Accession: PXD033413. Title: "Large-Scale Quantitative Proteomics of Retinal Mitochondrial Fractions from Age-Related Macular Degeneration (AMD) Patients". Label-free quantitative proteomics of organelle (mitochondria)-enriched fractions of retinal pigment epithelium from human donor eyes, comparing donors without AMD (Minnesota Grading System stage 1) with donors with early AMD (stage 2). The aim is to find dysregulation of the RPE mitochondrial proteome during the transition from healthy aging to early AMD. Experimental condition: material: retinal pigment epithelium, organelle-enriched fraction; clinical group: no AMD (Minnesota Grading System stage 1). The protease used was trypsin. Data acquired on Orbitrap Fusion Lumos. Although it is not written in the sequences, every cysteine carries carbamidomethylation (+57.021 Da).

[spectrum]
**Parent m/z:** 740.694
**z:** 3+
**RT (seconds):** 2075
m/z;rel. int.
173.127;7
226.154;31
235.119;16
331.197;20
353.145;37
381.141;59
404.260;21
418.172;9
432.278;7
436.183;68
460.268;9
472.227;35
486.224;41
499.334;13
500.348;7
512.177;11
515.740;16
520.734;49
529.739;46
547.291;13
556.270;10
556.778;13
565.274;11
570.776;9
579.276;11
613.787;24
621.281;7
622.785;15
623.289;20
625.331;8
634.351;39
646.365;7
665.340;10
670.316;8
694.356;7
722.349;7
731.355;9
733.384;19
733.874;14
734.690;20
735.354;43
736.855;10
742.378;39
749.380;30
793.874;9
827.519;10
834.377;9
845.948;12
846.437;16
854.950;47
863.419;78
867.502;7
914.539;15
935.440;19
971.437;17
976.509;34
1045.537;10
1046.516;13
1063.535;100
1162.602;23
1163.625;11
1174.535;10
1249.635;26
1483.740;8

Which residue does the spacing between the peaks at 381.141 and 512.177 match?
The match is methionine (M): gap 131.036, residue mass 131.040.

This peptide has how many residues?
Number of residues: 20.

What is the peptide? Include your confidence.
[-17.0265]-QDGPMPKPHSVSLNDTETRK
Probability: 99%

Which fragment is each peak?
| m/z | ion |
|---|---|
| 1063.535 | y9 |
| 863.419 | y7 |
| 381.141 | b4 |
| 520.734 | b10-H2O++ |
| 854.950 | y15++ |
| 529.739 | b10++ |
| 486.224 | b9++ |
| 634.351 | y5 |
| 742.378 | y13++ |
| 353.145 | a4 |
| 976.509 | y8 |
| 226.154 | internal PK |
| 749.380 | y6 |
| 1249.635 | y11 |
| 613.787 | b12-H2O++ |
| 1162.602 | y10 |
| 404.260 | y3 |
| 734.690 | p-H2O+++ |
| 623.289 | b12++ iso1 |
| 971.437 | b9 |
| 235.119 | internal PH |
| 846.437 | y15-NH3++ |
| 622.785 | b12++ |
| 733.874 | y13-NH3++ |
| 1046.516 | y9-NH3 |
| 845.948 | y15-H2O++ |
| 579.276 | b11++ |
| 512.177 | b5 |
| 1045.537 | y9-H2O |
| 665.340 | y18+++ |
| 460.268 | internal PKPH |
| 834.377 | b8 |
| 793.874 | b15++ |
| 1483.740 | y13 |
| 670.316 | b13-H2O++ |
| 646.365 | internal PKPHSV |